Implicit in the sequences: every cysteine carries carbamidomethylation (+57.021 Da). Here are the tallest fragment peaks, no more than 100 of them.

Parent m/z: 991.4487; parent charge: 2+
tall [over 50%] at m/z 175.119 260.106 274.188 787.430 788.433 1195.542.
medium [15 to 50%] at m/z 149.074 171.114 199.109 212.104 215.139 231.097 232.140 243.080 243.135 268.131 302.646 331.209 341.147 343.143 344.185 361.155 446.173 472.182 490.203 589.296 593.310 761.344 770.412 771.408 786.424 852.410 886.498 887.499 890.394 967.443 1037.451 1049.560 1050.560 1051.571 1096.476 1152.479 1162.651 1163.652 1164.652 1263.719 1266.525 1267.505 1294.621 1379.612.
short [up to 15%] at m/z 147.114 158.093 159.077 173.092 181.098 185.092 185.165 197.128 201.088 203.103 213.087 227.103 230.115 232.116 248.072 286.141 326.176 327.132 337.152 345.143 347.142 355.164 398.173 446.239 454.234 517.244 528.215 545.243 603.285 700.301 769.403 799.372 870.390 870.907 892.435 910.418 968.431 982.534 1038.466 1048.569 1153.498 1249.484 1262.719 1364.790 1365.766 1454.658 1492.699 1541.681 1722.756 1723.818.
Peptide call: MQTEILNDFEGDAEDVR [99%]
Modifications: none | Monoisotopic mass: 1980.8735 Da | Intensity explained: 30% | Bonds covered: 12 of 16 | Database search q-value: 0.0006 | From protein: Tetraspanin (EmuJ_000355500, A0A068Y056) | Taxon: Echinococcus multilocularis | Observed mass: 1980.883 Da
Identified fragments:
158.093  y1-NH3
175.119  y1
232.116  a2
243.080  b2-NH3
260.106  b2
274.188  y2
343.143  b3-H2O
344.185  int. TEI
361.155  b3
472.182  b4-H2O
490.203  b4
589.296  y5
603.285  b5
761.344  y7
890.394  y8
1037.451  y9
1152.479  y10
1249.484  y11-NH3
1266.525  y11
1379.612  y12
1492.699  y13

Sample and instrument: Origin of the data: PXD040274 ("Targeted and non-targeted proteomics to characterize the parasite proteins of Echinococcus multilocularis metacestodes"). Sample origin: Echinococcus multilocularis. The study characterises the proteome of in vitro grown Echinococcus multilocularis metacestodes, comparing vesicle tissue, vesicle fluid and conditioned culture medium, plus vesicle fluid from infected mice, and uses targeted proteomics to follow uptake of HA-tagged antigen B subunits. Recorded for this sample: material: metacestode vesicle tissue; method: nanoLC C18, Q Exactive, data-dependent label-free. The proteins had been digested by trypsin. Method used for fragmentation: HCD.